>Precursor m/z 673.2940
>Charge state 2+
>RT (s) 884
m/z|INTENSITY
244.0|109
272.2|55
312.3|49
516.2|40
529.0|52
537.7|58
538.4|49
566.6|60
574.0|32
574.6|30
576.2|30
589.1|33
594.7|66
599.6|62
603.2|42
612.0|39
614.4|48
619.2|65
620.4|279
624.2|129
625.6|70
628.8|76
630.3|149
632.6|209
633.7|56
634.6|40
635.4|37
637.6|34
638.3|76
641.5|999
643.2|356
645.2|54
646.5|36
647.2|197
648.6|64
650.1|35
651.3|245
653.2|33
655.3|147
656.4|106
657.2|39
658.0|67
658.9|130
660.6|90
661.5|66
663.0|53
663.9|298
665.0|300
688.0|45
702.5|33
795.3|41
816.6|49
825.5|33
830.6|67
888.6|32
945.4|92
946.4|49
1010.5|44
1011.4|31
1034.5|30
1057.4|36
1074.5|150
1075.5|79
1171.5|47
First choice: (cam)-TLEDQM(ox)NEHR
How sure: 0.75
Not ruled out: none of these (confidence 0.25)
Neutral mass: 1344.573 Da
Peak labels: 244.0 a2, 272.2 b2, 312.3 y2, 516.2 b4, 702.5 y5, 945.4 y7, 946.4 y7 M+1, 1034.5 b8, 1057.4 y8-NH3, 1074.5 y8, 1075.5 y8 M+1, 1171.5 b9

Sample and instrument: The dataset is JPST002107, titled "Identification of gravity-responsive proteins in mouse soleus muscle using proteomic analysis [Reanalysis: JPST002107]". The sample analysed here came from Mus musculus. The peptides result from digestion with trypsin. MS2 spectra: CID, acquired on LTQ Orbitrap Elite. Fragment m/z values are accurate only to about 0.5.